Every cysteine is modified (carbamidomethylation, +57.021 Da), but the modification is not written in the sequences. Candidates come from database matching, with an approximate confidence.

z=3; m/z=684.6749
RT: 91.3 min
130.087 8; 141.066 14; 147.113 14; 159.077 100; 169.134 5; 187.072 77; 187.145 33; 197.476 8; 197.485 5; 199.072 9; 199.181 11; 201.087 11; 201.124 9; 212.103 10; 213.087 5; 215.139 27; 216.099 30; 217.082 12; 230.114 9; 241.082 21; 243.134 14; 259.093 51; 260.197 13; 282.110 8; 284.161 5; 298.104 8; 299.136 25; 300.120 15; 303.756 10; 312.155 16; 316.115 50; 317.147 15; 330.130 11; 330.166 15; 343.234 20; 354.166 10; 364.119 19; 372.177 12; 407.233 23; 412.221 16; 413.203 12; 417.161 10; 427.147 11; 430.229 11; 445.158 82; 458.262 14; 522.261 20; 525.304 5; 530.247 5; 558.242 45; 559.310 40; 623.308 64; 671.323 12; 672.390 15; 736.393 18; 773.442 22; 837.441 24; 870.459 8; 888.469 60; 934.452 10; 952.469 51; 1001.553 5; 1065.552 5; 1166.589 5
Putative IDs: {"DAEEIISQTIDTITDM[+15.9949]IK": "secure"}
Chemical formula: C86H146N20O35S
Mass error: +2.4 ppm
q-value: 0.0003
Source protein: Collagen alpha-1(VI) chain (COL6A1, A0A3Q2KM06)
Position in protein: 223-240
Precursor neutral mass: 2051.003 Da
Interpreted peaks:
a2	159.08
b4	445.16
b2	187.07
y5	623.31
y8-CH4SO	888.47
y8	952.47
int EE	259.09
b3	316.12
b5	558.24
y5-CH4SO	559.31
int TI-CO	187.15
int SQ	216.10
int TI	215.14
int SQT-H2O	299.14
y7	837.44
y3	407.23
y7-CH4SO	773.44
int EE-H2O	241.08
y3-CH4SO	343.23
y4	522.26
int TDM[+15.9949]	364.12
y6	736.39
y5^2+	312.16
int TID	330.17
y6-CH4SO	672.39
int SQT	317.15
y1	147.11
int EI	243.13
y4-CH4SO	458.26
y2	260.20
int EEI	372.18
int DT	217.08
b6	671.32
int AE	201.09
int ISQT	430.23
b4-H2O	427.15
int AEE	330.13
int QT-H2O	212.10
a4	417.16
int EEI-H2O	354.17
y8-H2O	934.45
int QT	230.11
int IS	201.12
int DT-H2O	199.07
b3-H2O	298.10
y1-NH3	130.09
y9-CH4SO	1001.55
a5	530.25
y9	1065.55

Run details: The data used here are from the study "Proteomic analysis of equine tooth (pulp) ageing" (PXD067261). The biological material was derived from Equus caballus. Label-free proteomics of horse cheek tooth dental pulp to characterise protein changes with ageing and dental disease. Teeth came from mature adult, old healthy and diseased (apical infection) horses, with old healthy teeth as age-matched controls for disease. The sample: material: dental pulp of cheek tooth; extract: guanidine hydrochloride extract. The digesting enzyme was trypsin. Source instrument: Q Exactive HF.